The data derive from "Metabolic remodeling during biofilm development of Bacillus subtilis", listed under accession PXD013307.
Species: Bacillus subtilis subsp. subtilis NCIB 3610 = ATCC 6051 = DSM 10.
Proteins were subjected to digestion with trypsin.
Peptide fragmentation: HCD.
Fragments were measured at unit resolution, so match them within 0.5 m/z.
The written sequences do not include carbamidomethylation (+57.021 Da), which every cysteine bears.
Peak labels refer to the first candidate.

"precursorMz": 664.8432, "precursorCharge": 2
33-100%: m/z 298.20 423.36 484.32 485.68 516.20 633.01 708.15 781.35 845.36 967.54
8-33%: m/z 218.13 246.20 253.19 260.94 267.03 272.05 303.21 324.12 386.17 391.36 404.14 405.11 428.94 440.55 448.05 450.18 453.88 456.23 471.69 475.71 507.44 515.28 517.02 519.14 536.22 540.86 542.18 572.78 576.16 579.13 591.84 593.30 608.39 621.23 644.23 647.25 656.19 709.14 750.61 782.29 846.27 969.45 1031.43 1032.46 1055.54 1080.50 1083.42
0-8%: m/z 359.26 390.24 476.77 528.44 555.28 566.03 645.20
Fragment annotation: y2 +KR 303.21, y3 +M(+15.99) 450.18, y4 +E 579.13, y5 +E 708.15, y6 +H 845.36, y6++ 423.36, y7 +W 1031.43, y7++ 516.20, y8++ +L 572.78, y9++ +A 608.39, b3 +LAL 298.20, b4 +W 484.32, b5 +H 621.23, a4 456.23, a5 593.30, y5 M+1 709.14, y6 M+1 846.27, y7 M+1 1032.46
Candidate: LALWHEEM(+15.99)KR
Confidence in the match: secure
Also possible: none found
Monoisotopic mass: 1327.6707 Da
Cleavages seen: 8 of 9
From protein: Adenylosuccinate lyase (purB, P12047)
Position in protein: 154-163
Neutral mass: 1327.672 Da
Residues whose order the peaks leave open: K9-R10